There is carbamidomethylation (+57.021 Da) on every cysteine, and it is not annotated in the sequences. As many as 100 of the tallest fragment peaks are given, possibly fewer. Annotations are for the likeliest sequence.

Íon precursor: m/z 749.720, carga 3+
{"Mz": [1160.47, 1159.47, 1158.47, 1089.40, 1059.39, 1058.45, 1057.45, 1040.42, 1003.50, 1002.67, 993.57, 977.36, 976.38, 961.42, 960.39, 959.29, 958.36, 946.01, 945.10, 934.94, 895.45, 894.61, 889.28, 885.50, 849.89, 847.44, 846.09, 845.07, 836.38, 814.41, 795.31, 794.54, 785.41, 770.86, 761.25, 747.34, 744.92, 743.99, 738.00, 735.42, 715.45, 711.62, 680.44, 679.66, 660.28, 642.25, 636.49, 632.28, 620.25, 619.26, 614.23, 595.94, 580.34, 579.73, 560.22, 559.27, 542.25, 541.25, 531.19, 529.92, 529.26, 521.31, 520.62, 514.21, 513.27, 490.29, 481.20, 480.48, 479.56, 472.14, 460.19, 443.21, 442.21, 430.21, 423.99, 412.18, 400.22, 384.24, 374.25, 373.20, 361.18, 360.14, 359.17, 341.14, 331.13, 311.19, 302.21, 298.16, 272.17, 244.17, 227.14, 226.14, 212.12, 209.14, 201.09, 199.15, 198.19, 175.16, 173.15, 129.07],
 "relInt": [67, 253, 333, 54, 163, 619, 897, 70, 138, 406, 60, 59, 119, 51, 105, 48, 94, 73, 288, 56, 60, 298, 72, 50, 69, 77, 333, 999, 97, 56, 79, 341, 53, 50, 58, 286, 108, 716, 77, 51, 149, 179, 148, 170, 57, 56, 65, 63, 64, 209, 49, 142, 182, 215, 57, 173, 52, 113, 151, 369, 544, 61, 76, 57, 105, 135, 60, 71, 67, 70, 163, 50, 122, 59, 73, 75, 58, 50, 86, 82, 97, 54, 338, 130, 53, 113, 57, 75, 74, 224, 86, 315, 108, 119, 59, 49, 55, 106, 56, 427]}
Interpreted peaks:
* 175.16 = y1
* 226.14 = b2-H2O
* 244.17 = b2
* 341.14 = b3-H2O
* 359.17 = b3
* 360.14 = b3 13C
* 361.18 = y3
* 374.25 = y6²⁺
* 442.21 = b4-H2O
* 460.19 = b4
* 490.29 = y4
* 529.26 = y9²⁺
* 531.19 = a5
* 541.25 = b5-H2O
* 559.27 = b5
* 560.22 = b5 13C
* 579.73 = y10²⁺
* 595.94 = b12²⁺
* 619.26 = y5
* 620.25 = y5 13C
* 636.49 = y11²⁺
* 642.25 = b6-H2O
* 660.28 = b6
* 679.66 = y12²⁺
* 711.62 = y20³⁺
* 715.45 = y13²⁺
* 747.34 = y6
* 761.25 = b7
* 794.54 = y15²⁺
* 845.07 = y16²⁺
* 889.28 = b9
* 894.61 = y17²⁺
* 945.10 = y18²⁺
* 958.36 = b10-H2O
* 959.29 = b10-H2O 13C
* 960.39 = y8
* 961.42 = y8 13C
* 976.38 = b10
* 977.36 = b10 13C
* 1002.67 = y19²⁺
* 1057.45 = y9
* 1058.45 = y9 13C
* 1089.40 = b11
* 1158.47 = y10
* 1159.47 = y10 13C
Putative peptide: DKDTVTTGASITPNVKEESVR - 0.99
Modified residues: none
Elemental formula: C93H159N27O37
Calculated mass: 2246.1390 Da
Backbone bonds with an ion: 18 of 20
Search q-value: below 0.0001

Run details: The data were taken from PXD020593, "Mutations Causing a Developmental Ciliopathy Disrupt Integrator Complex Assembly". Organisms in this study: Drosophila melanogaster and Homo sapiens. Experimental condition: strain: S2. Proteins were subjected to digestion with trypsin. The instrument used was Orbitrap Fusion. The fragment scans are low resolution (about ±0.5 m/z).